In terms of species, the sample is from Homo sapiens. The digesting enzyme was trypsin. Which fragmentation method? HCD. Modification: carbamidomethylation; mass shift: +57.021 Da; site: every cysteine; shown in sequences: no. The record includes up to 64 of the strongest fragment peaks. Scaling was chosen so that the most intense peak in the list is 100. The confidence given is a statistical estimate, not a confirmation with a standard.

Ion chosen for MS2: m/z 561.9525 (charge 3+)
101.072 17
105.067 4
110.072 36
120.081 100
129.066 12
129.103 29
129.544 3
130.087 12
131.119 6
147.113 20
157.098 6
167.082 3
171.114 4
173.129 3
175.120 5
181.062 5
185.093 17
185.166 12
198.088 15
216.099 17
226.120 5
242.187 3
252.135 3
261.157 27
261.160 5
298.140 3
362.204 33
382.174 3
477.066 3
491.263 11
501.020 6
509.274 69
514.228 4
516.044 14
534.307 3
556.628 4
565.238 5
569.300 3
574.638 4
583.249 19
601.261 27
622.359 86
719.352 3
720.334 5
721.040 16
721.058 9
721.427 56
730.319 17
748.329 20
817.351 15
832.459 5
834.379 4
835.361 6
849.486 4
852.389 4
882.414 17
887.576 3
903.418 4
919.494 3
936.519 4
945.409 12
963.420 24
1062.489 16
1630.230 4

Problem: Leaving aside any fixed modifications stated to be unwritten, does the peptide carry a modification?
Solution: No.

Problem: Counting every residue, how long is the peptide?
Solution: 16 amino acid residues.

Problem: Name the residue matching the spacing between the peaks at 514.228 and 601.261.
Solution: The difference is 87.033, which corresponds to serine (S), residue mass 87.032.

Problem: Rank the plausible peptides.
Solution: SPSQGGSFSQVIFTNK, confident

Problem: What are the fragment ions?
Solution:
ion	m/z
imm. F	120.081
y5	622.359
y4	509.274
y6	721.427
y3	362.204
y1-H2O	129.103
y2	261.157
b7	601.261
b10	963.420
b8	748.329
y1	147.113
b7-H2O	583.249
b8-H2O	730.319
int(SQ)	216.099
imm. Q	101.072
b2	185.093
b11	1062.489
int(SQ-H2O)	198.088
b9-H2O	817.351
b10-H2O	945.409
y1-NH3	130.087
y4-H2O	491.263
b9	835.361
a2	157.098
a8	720.334
y7-NH3	832.459
int(IF)	261.160
y7	849.486
y8	936.519
b6	514.228
b2-H2O	167.082
b4-H2O	382.174
y8-NH3	919.494

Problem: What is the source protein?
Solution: Zinc finger protein 397 (ZNF397, Q8NF99), residues 236 to 251.

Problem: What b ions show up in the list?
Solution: b2, b6, b7, b8, b9, b10 and b11.

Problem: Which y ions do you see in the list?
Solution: y1, y2, y3, y4, y5, y6, y7 and y8.